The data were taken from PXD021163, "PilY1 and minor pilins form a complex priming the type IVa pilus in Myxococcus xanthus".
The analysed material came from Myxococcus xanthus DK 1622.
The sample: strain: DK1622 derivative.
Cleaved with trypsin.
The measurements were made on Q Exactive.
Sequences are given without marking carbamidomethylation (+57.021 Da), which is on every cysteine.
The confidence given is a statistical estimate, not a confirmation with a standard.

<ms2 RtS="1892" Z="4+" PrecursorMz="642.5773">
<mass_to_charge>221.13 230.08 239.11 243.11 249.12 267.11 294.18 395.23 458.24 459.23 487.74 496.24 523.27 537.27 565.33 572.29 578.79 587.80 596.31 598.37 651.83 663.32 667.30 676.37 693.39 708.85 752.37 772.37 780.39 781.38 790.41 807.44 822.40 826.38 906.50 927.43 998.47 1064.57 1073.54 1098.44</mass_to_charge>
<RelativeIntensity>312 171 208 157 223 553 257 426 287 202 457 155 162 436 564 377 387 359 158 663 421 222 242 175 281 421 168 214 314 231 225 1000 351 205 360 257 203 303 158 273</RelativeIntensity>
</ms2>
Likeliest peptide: HEGTLELHGVTQNSGTVNQGLTFK
Estimated confidence: very strong
Competing matches: none
Modifications: none | Calculated mass: 2566.2776 Da | Backbone bonds with an ion: 16 of 23 | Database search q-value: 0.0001 | Taxon: Myxococcus xanthus | Observed mass: 2566.280 Da | Order taken from the database: H1-E2, G3-E6, G15-T16, G20-L21, F23-K24
Identified fragments:
mz,ion
221.13,int. TF-CO
239.11,a2+
243.11,int. QN
249.12,int. TF
267.11,b2+
294.18,y2+
395.23,y3+
459.23,b8++
487.74,b9++
537.27,b10++
565.33,y5+
578.79,b11-H2O++
587.80,b11++
651.83,b12++
667.30,b6+
676.37,y6-NH3+
693.39,y6+
708.85,b13++
752.37,b14++
780.39,b7+
790.41,y7-NH3+
807.44,y7+
822.40,b16-H2O++
906.50,y8+
1064.57,y10+
1073.54,b10+